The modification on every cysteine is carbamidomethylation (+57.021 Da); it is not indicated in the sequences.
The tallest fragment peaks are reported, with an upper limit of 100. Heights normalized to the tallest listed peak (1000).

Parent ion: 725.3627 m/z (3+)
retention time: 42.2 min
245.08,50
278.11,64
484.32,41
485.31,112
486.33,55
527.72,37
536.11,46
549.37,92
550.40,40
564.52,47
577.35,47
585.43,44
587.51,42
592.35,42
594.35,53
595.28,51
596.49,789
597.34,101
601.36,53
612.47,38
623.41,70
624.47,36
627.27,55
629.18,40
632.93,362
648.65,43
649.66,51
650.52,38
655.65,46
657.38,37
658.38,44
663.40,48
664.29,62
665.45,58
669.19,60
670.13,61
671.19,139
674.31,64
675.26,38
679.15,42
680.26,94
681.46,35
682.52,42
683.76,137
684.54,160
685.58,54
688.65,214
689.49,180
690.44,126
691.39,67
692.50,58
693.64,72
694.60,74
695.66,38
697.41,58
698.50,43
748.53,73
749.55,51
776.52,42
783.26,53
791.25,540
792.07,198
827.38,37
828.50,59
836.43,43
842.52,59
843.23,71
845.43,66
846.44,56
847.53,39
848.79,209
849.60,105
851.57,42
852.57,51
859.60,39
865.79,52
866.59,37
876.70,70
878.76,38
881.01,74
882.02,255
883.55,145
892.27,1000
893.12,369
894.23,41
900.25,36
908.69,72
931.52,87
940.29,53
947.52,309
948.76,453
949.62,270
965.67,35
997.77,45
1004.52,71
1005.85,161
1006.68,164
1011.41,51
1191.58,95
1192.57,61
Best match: YN(deam)ISDSRPHVQQFQNAIR
Confidence: uncertain
Lower-ranked matches: YNISDSRPHVQ(deam)QFQNAIR - outside chance
Measured neutral mass: 2173.066 Da
Interpreted peaks (top candidate):
  594.35 b5
  601.36 y5
  632.93 y16+++
  671.19 y17+++
  748.53 y6
  791.25 y13++
  848.79 y14++
  892.27 y15++
  948.76 y16++
  1004.52 y8
  1005.85 y17++

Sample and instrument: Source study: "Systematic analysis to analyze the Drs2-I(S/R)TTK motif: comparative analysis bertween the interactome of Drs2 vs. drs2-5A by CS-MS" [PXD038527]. This sample is of Saccharomyces cerevisiae origin. Cryogenic lysis, DSSO crosslinking, GFP-Trap pull-down with stringent urea washes, on-bead reduction, alkylation and trypsin digestion, desalting; nanoLC C18 reversed-phase on LTQ-Orbitrap Velos Pro, positive mode, DDA top-20 CID. Sample conditions: material: cells; treatment: DSSO crosslinking 2.5 mM; extract: GFP-Trap pull-down. Enzymatic digestion was performed using trypsin. Spectra were acquired by CID fragmentation; the instrument was LTQ Orbitrap Velos. Fragment m/z values are accurate only to about 0.5.